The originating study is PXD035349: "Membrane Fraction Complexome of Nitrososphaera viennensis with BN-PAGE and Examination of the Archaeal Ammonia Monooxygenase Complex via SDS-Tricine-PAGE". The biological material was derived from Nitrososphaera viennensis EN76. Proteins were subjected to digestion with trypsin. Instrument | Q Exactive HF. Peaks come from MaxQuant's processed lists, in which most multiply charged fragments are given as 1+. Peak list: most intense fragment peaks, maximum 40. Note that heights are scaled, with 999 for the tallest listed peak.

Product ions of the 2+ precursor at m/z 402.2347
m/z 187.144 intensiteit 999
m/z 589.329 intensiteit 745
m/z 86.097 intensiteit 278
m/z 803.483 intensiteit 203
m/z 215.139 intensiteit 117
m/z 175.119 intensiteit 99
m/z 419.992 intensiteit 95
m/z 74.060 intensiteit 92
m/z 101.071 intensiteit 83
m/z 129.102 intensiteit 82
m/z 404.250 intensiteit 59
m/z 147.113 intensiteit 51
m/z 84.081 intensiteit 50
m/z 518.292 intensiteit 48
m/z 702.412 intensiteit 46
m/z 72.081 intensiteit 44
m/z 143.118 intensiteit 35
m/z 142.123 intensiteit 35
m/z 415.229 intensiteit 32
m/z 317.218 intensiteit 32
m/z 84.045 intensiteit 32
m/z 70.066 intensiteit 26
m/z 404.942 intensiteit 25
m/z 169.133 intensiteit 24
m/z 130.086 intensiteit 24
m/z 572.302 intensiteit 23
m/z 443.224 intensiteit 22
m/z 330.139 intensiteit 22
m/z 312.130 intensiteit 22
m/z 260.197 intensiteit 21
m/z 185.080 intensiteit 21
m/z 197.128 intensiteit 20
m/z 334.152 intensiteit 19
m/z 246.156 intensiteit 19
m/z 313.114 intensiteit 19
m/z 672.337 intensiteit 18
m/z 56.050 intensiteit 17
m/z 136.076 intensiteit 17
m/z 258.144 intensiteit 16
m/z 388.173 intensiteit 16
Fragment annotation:
a1 74.060
imm K-NH3 84.081
imm L/I 86.097
y1-H2O 129.102
y1-NH3 130.086
y1 147.113
a2 187.144
b2-H2O 197.128
b2 215.139
int. SGL 258.144
y2 260.197
y3 317.218
int. ANSG 330.139
y4 404.250
y5 518.292
y6-NH3 572.302
y6 589.329
y7 702.412
Peptide: TIANSGLK, very high, 99%
PTMs: none
Chemical formula: C34H62N10O12
Monoisotopic mass: 802.4549 Da
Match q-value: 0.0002
Source protein: 2-isopropylmalate synthase (leuA, A0A060HHN8)
Protein positions: 61-68
Residues the ladder does not order: none